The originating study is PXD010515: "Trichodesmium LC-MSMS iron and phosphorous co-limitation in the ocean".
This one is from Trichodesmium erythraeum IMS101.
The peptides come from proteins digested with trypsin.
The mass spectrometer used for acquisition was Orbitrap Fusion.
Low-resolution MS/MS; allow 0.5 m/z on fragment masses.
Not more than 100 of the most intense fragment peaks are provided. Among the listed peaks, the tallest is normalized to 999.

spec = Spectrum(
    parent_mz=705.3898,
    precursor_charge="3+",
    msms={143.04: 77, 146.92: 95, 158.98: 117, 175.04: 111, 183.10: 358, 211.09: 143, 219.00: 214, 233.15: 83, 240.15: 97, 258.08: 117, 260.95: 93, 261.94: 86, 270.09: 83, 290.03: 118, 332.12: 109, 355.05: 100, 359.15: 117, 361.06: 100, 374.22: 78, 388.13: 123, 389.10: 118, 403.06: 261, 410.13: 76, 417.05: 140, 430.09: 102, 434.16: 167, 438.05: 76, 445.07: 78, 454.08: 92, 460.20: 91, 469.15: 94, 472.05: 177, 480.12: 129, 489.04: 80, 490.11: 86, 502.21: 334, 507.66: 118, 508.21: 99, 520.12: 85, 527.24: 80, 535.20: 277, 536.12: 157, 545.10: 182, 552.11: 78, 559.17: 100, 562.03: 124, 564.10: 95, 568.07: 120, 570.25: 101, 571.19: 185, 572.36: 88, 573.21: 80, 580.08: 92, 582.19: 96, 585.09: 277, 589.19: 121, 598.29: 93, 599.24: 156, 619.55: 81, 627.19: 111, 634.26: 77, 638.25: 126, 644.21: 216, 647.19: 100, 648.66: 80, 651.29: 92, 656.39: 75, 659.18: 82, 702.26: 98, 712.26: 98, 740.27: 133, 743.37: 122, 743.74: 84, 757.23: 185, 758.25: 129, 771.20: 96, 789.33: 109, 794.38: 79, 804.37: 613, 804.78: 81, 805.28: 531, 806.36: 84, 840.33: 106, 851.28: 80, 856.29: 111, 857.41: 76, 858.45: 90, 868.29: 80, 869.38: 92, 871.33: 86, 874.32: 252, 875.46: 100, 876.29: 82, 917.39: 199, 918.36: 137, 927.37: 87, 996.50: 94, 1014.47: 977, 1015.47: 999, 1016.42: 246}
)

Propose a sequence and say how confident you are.
M[+15.9949]AALVSLDGLIPLGPDFLQK (0.99)

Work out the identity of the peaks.
388.13 [y3], 535.20 [y4], 374.22 [y6²⁺], 804.37 [y7], 917.39 [y8], 1014.47 [y9], 219.00 [b2], 290.03 [b3], 403.06 [b4], 502.21 [b5], 589.19 [b6], 702.26 [b7], 874.32 [b9], 599.24 [b12²⁺], 258.08 [y2-NH3], 996.50 [y9-H2O], 571.19 [b6-H2O], 856.29 [b9-H2O or y16²⁺], 572.36 [b6-H2O+i], 875.46 [b9+i], 918.36 [y8+i]

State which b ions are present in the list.
b2, b3, b4, b5, b6, b7, b9 and b12.

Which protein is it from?
Uncharacterized protein (Tery_4657, Q10VU8), residues 165 to 184.